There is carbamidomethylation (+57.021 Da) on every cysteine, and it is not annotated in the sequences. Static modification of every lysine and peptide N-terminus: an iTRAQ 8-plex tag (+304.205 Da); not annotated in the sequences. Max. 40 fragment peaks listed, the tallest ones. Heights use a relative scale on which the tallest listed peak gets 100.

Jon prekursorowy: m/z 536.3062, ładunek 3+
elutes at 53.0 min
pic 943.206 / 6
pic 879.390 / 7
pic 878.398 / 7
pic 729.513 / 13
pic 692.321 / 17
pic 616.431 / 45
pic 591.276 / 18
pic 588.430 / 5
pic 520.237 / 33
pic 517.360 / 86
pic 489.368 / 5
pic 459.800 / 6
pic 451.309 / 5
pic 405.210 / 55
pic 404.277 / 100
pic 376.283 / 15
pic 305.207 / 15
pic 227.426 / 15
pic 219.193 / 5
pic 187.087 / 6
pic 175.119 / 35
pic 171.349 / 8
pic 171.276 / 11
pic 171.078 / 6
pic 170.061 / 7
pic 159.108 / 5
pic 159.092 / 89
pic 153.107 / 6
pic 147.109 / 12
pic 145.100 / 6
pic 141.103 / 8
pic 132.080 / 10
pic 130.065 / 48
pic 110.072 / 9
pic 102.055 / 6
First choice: VIVLWTAN(+0.98)TER - 99%
Precursor error: -4.1 ppm
Bonds covered: 9 of 10
Taxon: Capra hircus
Precursor neutral mass: 1605.897 Da
Explained peaks: y(1) 175.119; y(3) 405.210; y(4) 520.237; y(5) 591.276; y(6) 692.321; y(7) 878.398; b(1) 404.277; b(2) 517.360; b(3) 616.431; b(4) 729.513; a(1) 376.283; a(2) 489.368; a(3) 588.430; immonium E 102.055; immonium W 159.092

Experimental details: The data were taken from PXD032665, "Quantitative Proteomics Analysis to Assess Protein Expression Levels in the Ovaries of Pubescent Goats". Origin (species): Capra hircus. Experimental condition: strain: Anhui white goat; material: ovary; itraq mix: prepubertal and pubertal ovaries. Digestion was done with trypsin. Analysis was carried out on Q Exactive HF.